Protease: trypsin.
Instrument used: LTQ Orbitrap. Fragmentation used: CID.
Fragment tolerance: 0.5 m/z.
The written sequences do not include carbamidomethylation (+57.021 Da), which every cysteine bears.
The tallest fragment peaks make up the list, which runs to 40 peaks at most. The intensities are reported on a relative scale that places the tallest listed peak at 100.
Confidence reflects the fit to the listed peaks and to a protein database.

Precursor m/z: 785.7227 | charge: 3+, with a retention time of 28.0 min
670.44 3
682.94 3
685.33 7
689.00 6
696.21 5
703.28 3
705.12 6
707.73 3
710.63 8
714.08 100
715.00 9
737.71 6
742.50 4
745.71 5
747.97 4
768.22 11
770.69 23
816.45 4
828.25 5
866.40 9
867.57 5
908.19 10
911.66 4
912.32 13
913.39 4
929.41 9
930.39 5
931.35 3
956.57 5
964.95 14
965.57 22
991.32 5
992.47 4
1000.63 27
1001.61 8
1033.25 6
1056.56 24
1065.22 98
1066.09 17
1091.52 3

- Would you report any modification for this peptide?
  Yes, specifically oxidation on M16.

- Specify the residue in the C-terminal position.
  R (arginine).

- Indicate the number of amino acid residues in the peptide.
  It contains 20 residues.

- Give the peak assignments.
  y18+++ 710.63
y12++ 714.08
y13++ 770.69
b7 816.45
y7 866.40
y7 13C 867.57
y15++ 908.19
b8 929.41
b8 13C 930.39
y16++ 964.95
y8 965.57
y17++ 1000.63
y18++ 1065.22

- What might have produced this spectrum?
  IIEANCDIPQHVVESM[Oxidation]QSIR (very high, 99%)

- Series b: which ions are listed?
  b7 and b8.

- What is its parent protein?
  Peptidase M20/M25/M40, putative (Tb06.28F21.350, Q581E8), residues 258 to 277.

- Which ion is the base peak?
  The ion y12++ gives the peak at m/z 714.08; it corresponds to the last 12 residues (PQHVVESMQSIR), charge 2+.

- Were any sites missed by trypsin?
  None present.